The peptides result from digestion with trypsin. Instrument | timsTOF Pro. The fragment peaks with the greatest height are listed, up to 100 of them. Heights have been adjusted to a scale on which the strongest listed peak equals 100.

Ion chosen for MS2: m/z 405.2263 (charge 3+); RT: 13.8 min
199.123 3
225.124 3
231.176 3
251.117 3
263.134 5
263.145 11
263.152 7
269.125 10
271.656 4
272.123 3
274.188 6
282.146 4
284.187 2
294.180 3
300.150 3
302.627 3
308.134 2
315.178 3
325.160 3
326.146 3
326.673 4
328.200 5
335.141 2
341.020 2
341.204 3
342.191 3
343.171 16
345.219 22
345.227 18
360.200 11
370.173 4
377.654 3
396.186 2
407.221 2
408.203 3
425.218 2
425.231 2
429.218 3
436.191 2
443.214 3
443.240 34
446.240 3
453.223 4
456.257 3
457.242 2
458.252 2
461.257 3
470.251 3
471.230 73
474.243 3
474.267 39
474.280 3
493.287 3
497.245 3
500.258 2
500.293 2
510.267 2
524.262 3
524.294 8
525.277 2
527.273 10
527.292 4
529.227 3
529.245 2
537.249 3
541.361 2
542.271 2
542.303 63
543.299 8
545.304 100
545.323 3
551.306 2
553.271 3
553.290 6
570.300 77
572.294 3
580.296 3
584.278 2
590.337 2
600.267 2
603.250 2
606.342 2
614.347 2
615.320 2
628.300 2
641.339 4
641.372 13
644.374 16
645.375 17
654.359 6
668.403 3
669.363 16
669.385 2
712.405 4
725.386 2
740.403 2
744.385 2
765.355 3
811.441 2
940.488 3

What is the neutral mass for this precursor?
1212.657 Da, where the mass equals 3 times (m/z − 1.00728).

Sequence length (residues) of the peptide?
The peptide is 11 residues long.

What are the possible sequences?
1) ERGQVVAEAVR (confidence 99%)

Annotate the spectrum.
545.304 -> y5; 570.300 -> b5; 471.230 -> b4; 542.303 -> a5; 474.267 -> y4; 345.227 -> y3; 343.171 -> b3; 644.374 -> y6; 669.363 -> b6; 641.372 -> a6; 269.125 -> b2-17; 274.188 -> y2; 328.200 -> y3-17; 527.292 -> y5-18; 326.673 -> b6-17^2; 712.405 -> a7; 453.223 -> b4-18; 325.160 -> b3-18; 553.271 -> b5-17; 326.146 -> b3-17; 456.257 -> y4-18; 940.488 -> b9; 315.178 -> a3; 342.191 -> RGQ internal; 272.123 -> AEA internal; 457.242 -> y4-17; 740.403 -> b7

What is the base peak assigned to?
The peak at m/z 545.304 belongs to y5, i.e. the last 5 residues (AEAVR), charge 1+.

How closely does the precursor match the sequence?
m/z calculated: 405.2264. Resulting error: -0.3 ppm.